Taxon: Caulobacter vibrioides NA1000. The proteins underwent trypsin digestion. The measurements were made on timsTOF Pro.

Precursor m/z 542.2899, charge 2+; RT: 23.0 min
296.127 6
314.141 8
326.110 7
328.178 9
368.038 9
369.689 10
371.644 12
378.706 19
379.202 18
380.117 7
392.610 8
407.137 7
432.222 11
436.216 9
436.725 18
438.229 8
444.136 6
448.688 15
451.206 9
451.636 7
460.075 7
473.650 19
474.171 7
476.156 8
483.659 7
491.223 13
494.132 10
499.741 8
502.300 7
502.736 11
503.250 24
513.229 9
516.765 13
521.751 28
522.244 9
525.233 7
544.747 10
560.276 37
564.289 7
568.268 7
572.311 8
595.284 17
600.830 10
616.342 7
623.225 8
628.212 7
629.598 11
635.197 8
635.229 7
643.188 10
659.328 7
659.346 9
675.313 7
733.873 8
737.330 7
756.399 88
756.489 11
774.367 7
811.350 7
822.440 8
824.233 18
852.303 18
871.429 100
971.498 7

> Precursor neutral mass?
That works out to 1082.565 Da: (m/z − 1.00728) × 2.

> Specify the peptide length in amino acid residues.
11 residues long.

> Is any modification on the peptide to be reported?
Modifications to report: none.

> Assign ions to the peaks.
432.222: y4
503.250: y5
560.276: y6
659.346: y7
756.399: y8
378.706: y8^2
871.429: y9
436.216: y9^2

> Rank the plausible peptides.
IVDPVGAGAER
Estimated probability: 0.99